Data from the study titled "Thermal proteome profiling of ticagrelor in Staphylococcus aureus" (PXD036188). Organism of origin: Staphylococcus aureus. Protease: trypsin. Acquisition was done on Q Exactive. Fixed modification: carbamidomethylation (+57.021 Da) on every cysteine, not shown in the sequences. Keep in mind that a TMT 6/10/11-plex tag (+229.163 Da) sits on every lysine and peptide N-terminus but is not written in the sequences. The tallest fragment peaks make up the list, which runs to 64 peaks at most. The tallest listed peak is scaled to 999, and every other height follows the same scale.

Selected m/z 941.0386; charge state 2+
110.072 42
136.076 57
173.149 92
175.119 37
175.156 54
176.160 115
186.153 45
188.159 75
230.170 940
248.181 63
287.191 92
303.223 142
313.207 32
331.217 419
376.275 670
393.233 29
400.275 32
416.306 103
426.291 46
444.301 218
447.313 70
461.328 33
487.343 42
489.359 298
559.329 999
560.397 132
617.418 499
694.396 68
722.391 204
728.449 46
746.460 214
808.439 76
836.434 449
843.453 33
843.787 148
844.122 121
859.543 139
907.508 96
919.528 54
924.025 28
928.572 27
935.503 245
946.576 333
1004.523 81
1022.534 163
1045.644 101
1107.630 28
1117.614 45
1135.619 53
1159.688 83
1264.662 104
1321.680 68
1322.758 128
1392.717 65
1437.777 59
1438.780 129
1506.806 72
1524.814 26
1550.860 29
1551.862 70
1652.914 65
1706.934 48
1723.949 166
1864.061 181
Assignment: TIDYNVSLEGALK
ID confidence: very strong
Modifications: only the fixed ones
Formula: C79[13C]8H143N17[15N]2O26
Monoisotopic mass: 1880.0661 Da
Precursor error: -1.8 ppm
Bond coverage: 12 of 12
Source protein: Glutamine--fructose-6-phosphate aminotransferase [isomerizing] (glmS, P64227)
Residues: 470-482
Species: Staphylococcus aureus
Peak labels: imm. Y at 136.076, intact tag at 230.170, a1+ at 303.223, b1+ at 331.217, y1+ at 376.275, a2+ at 416.306, b2-H2O+ at 426.291, b2+ at 444.301, y2+ at 489.359, b3+ at 559.329, y3+ at 560.397, y4+ at 617.418, a4+ at 694.396, b4+ at 722.391, y5-H2O+ at 728.449, y5+ at 746.460, a5+ at 808.439, b5+ at 836.434, y6+ at 859.543, a6+ at 907.508, y7-H2O+ at 928.572, b6+ at 935.503, y7+ at 946.576, b7-H2O+ at 1004.523, b7+ at 1022.534, y8+ at 1045.644, a8+ at 1107.630, b8-H2O+ at 1117.614, b8+ at 1135.619, y9+ at 1159.688, b9+ at 1264.662, b10+ at 1321.680, y10+ at 1322.758, b11+ at 1392.717, y11+ at 1437.777, y12+ at 1550.860